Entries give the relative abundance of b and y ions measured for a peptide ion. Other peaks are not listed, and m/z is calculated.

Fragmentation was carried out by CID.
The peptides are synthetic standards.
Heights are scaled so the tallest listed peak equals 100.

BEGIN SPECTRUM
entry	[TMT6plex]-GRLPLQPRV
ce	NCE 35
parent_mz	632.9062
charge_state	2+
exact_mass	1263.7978
mass/charge,height (%),label
287.192,1,b1
355.221,1,y6²⁺
371.240,4,y3
443.293,8,b2
447.790,6,b6²⁺
489.814,3,y8²⁺
496.316,3,b7²⁺
499.299,1,y4
556.377,5,b3
574.367,100,b8²⁺
612.383,32,y5
709.436,9,y6
766.514,2,b5
822.520,10,y7
894.572,11,b6
991.625,1,b7
END SPECTRUM

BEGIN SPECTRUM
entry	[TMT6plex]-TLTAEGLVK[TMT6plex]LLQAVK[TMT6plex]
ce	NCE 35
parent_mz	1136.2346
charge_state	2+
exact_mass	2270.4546
mass/charge,height (%),label
331.218,7,b1
376.276,84,y1
444.302,21,b2
475.344,35,y2
545.350,28,b3
546.381,42,y3
616.387,21,b4
629.437,9,y7²⁺
674.440,42,y4
678.971,9,y8²⁺
686.434,42,b9²⁺
735.513,5,y9²⁺
742.976,33,b10²⁺
745.429,74,b5
764.024,49,y10²⁺
787.524,77,y5
799.518,37,b11²⁺
802.451,47,b6
828.545,21,y11²⁺
863.548,91,b12²⁺
864.063,28,y12²⁺
899.066,88,b13²⁺
900.608,100,y6
914.587,23,y13²⁺
915.535,72,b7
948.600,56,b14²⁺
971.129,88,y14²⁺
1014.603,70,b8
1257.866,91,y7
1356.934,51,y8
1371.861,63,b9
1470.018,12,y9
1484.945,58,b10
1527.040,53,y10
1598.029,47,b11
1656.082,28,y11
1726.088,40,b12
1727.120,42,y12
1797.125,35,b13
1828.167,14,y13
1896.193,63,b14
1941.251,9,y14
END SPECTRUM

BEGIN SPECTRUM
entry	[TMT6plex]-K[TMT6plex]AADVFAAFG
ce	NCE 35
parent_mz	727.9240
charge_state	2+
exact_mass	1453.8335
mass/charge,height (%),label
365.182,1,y4
472.302,7,b5²⁺
545.837,22,b6²⁺
581.355,54,b7²⁺
587.428,2,b1
616.874,100,b8²⁺
658.465,1,b2
690.408,20,b9²⁺
844.529,3,b4
943.598,3,b5
1090.666,2,b6
1161.703,2,b7
1232.740,3,b8
END SPECTRUM

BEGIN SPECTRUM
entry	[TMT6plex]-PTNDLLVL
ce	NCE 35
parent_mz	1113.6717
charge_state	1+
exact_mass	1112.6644
mass/charge,height (%),label
428.271,1,b2
542.314,7,b3
657.341,41,b4
770.425,26,b5
883.509,70,b6
982.577,100,b7
END SPECTRUM

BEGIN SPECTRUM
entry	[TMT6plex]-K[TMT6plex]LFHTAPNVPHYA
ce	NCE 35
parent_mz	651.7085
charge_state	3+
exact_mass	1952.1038
mass/charge,height (%),label
253.118,1,y2
294.218,2,b1²⁺
350.674,1,y6²⁺
390.177,2,y3
424.294,3,b3²⁺
485.243,2,y9²⁺
487.230,13,y4
492.823,7,b4²⁺
543.347,6,b5²⁺
553.773,4,y10²⁺
578.866,28,b6²⁺
586.298,12,y5
587.428,15,b1
627.307,2,y11²⁺
684.414,22,b8²⁺
700.341,1,y6
733.948,100,b9²⁺
782.474,5,b10²⁺
797.394,5,y7
847.581,2,b3
851.004,10,b11²⁺
868.431,2,y8
969.479,2,y9
984.639,1,b4
1156.724,2,b6
END SPECTRUM

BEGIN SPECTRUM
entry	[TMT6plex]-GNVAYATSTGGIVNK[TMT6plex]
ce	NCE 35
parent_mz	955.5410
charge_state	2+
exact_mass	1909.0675
mass/charge,height (%),label
287.192,4,b1
376.276,54,y1
401.235,28,b2
490.319,48,y2
500.303,56,b3
571.340,84,b4
588.843,4,y10²⁺
589.387,51,y3
702.471,10,y4
705.893,6,y12²⁺
734.403,92,b5
759.493,33,y5
805.441,81,b6
816.514,62,y6
906.488,57,b7
917.562,44,y7
993.520,24,b8
1004.594,58,y8
1094.568,18,b9
1105.641,81,y9
1151.589,16,b10
1176.679,100,y10
1208.611,19,b11
1321.695,52,b12
1339.742,68,y11
1410.779,68,y12
1420.763,48,b13
1509.847,18,y13
1534.806,29,b14
1623.890,5,y14
END SPECTRUM